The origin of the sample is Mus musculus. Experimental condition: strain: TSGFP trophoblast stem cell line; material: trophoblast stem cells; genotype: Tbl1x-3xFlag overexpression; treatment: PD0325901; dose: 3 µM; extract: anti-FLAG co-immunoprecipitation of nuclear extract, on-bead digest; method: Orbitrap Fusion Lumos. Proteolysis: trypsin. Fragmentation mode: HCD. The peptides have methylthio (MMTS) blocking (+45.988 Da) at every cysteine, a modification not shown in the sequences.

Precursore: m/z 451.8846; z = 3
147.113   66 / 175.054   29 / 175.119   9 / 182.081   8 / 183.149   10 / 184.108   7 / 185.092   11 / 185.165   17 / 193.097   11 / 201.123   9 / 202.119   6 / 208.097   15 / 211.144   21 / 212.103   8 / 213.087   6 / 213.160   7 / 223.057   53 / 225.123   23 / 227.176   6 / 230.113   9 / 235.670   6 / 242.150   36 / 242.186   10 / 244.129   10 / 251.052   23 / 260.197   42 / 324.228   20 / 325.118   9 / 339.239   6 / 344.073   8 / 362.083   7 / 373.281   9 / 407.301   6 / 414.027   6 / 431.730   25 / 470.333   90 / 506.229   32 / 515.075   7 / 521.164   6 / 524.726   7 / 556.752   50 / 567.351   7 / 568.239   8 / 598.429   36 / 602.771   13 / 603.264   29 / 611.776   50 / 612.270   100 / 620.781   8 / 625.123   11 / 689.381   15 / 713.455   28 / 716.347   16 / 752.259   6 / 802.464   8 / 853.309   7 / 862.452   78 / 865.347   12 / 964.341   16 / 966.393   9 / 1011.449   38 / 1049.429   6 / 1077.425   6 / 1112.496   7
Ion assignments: y1 +K 147.113, y2 +L 260.197, y3 +L 373.281, y4 +P 470.333, y4++ 235.670, y5 +K 598.429, y6 +D 713.455, y7 +C 862.452, y7++ 431.730, y8 +C 1011.449, y8++ 506.229, y9 +T 1112.496, y9++ 556.752, y10++ +Q 620.781, b2 +LQ 242.150, y2-H2O 242.186, y10-H2O++ 611.776, y10-NH3++ 612.270, b2-NH3 225.123, b8-NH3 964.341, b9-NH3 1077.425, int PL-CO 183.149, int QT-CO 202.119, int PL 211.144, int QT-H2O 212.103, int TC-CO 223.057, int LL 227.176, int QT 230.113, int DK 244.129, int TC 251.052, int PLL 324.228, int KPL 339.239, int CCD 414.027, int TCCD 515.075
ID: LQTCCDKPLLK
Probability: 99%
Alternative assignments: none close
Calculated monoisotopic mass: 1352.6325 Da; Precursor mass error: -0.4 ppm; Explained intensity: 75%; Cleavages seen: 10 of 10; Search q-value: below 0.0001; Protein's organism: Mus musculus; Measured neutral mass: 1352.632 Da; Residues whose order the peaks leave open: none